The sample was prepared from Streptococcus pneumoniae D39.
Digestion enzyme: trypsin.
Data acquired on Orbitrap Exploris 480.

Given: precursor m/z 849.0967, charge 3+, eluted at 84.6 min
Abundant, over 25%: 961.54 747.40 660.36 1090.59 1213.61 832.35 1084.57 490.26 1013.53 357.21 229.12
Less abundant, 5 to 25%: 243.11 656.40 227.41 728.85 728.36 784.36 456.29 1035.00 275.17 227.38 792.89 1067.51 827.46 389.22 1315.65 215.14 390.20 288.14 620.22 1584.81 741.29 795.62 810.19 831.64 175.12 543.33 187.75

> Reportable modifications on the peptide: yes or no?
No reportable modification.

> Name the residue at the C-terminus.
Lysine [K].

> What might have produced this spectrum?
KVEVSLGNADAENQEITSGLTNGAK
Confidence in the match: confident, 99%

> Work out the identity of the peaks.
275.17	y3
389.22	y4
490.26	y5
660.36	y7
747.40	y8
961.54	y10
1090.59	y11
357.21	b3
456.29	b4
543.33	b5
656.40	b6
827.46	b8
1013.53	b10
1084.57	b11
1213.61	b12
728.36	b14++
792.89	b15++
1315.65	y13-NH3
784.36	b15-NH3++
215.14	IT internal
229.12	VE internal
243.11	NQ internal
728.85	b14++ isotope

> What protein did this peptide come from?
Efflux transporter, RND family protein, MFP subunit (SPD_0686, A0A0H2ZLT7), residues 353 to 377.